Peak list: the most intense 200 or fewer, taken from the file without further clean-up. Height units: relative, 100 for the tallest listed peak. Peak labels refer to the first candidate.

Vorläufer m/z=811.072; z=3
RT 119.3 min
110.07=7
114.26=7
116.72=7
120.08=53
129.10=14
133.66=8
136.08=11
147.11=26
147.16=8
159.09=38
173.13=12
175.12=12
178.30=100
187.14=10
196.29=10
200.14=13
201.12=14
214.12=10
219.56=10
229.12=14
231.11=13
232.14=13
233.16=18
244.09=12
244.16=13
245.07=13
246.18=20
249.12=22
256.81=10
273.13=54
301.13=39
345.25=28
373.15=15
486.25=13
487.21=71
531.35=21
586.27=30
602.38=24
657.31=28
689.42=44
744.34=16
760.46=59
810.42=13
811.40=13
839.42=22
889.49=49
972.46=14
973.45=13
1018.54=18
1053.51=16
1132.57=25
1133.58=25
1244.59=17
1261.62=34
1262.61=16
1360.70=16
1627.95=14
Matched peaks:
129.10,y1-H2O+
147.11,y1+
159.09,imm. W
173.13,y3++
201.12,internal-SI
229.12,internal-ID
244.09,internal-EN
246.18,y2+
273.13,a2+
301.13,b2+
345.25,y3+
487.21,b3+
531.35,y5+
586.27,b4+
602.38,y6+
657.31,b5+
689.42,y7+
744.34,b6+
760.46,y8+
839.42,b7-H2O+
889.49,y9+
972.46,b8+
1018.54,y10+
1053.51,b9-H2O+
1132.57,y11+
1133.58,y11+ 13C
1244.59,y12-NH3+
1261.62,y12+
1360.70,y13+
Putative IDs: {"NWWVASIDVVENEEASASVVVK": 0.99}
PTMs: none
Chemical formula: C109H167N27O36
Cleavages seen: 18 of 21
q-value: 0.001

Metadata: Enzyme used for proteolysis: trypsin. Instrument used: Orbitrap Fusion Lumos.